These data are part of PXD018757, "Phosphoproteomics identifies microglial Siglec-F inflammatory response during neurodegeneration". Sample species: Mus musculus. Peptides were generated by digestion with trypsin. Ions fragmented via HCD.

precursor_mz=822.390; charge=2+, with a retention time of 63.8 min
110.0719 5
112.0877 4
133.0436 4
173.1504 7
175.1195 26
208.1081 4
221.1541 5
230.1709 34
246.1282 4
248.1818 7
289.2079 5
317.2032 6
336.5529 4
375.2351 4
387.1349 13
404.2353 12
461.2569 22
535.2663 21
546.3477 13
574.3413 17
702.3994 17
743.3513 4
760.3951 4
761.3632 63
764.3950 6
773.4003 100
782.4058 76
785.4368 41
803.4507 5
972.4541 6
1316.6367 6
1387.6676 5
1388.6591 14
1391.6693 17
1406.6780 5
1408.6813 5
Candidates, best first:
- [TMT6plex]-SSGLQT[Phospho]PEC[Carbamidomethyl]LSR: 99%
Modifications: a TMT 6/10/11-plex tag on the N-terminus, phosphorylation on T6 and carbamidomethylation on C9 | Elemental formula: C61[13C]4H112N18[15N]O26PS | Calculated mass: 1642.7589 Da | Share of listed intensity explained: 70% | Bonds covered: 9 of 11 | From protein: Forkhead box protein K1 (Foxk1, P42128) | Protein positions: 417-428 | Protein's organism: Mus musculus | Residues whose order the peaks leave open: P7-E8, L10-S11
Fragment ions: y1 at 175.1195, y3 at 375.2351, y4 at 535.2663, y6 at 761.3632, b1 at 317.2032, b2 at 404.2353, b3 at 461.2569, b4 at 574.3413, b5 at 702.3994, y6-H2O at 743.3513, y8-H3PO4 at 972.4541, b6-H3PO4 at 785.4368, a1 at 289.2079, a4 at 546.3477, prec-H3PO4^2+ at 773.4003, int PEC[Carbamidomethyl] at 387.1349, Imm-R-NH3 at 112.0877, Imm-C(cam) at 133.0436, tag ion at 230.1709